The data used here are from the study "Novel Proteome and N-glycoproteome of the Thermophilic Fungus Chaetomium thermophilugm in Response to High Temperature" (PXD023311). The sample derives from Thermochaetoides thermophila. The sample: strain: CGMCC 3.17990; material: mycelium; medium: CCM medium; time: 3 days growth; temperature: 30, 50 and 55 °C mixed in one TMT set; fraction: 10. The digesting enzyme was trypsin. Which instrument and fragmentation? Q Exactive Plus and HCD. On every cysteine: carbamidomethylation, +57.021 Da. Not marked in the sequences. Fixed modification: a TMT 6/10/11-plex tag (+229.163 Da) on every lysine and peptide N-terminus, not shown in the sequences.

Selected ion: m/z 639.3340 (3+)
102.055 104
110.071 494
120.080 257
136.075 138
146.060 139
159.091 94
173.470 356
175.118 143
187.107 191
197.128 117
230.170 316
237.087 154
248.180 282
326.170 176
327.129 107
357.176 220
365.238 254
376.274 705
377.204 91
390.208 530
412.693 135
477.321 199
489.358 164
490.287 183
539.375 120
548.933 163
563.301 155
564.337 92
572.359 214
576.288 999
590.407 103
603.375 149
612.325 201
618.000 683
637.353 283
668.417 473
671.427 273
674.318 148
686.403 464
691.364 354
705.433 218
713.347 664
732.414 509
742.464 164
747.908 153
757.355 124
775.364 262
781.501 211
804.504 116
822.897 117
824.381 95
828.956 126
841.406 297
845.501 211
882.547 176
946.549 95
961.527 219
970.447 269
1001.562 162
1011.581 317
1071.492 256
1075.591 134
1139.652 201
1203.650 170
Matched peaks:
y(1)+ +R: 175.118
y(4)+ +GTG: 390.208
y(5)+ +W: 576.288
y(6)+ +H: 713.347
y(6)++: 357.176
y(7)+ +Q: 841.406
y(8)+ +E: 970.447
y(9)+ +T: 1071.492
b(1)+ +M[Oxidation]: 377.204
b(2)+ +L: 490.287
b(3)+ +L: 603.375
b(4)+ +E: 732.414
b(5)+ +L: 845.501
b(6)+ +T: 946.549
b(7)+ +E: 1075.591
b(8)+ +Q: 1203.650
y(7)-NH3+: 824.381
y(7)-NH3++: 412.693
b(3)-CH4SO+: 539.375
b(4)-CH4SO+: 668.417
b(5)-CH4SO+: 781.501
b(6)-CH4SO+: 882.547
b(8)-CH4SO+: 1139.652
parent-CH4SO+++: 618.000
E immonium: 102.055
H immonium: 110.071
W immonium: 159.091
cleaved tag: 230.170
Rank 1: M[Oxidation]LLELTEQHWGTGR - confident, 99%
Elemental formula: C81[13C]4H135N22[15N]O25S
Calculated mass: 1914.9825 Da
Error: -1.2 ppm
Matched intensity: 51%
Bonds covered: 11 of 13
Protein match: MYND-type domain-containing protein (CTHT_0018760, G0S2W8)
Organism: Chaetomium thermophilum
Precursor neutral mass: 1914.980 Da
Order taken from the database: G11-G13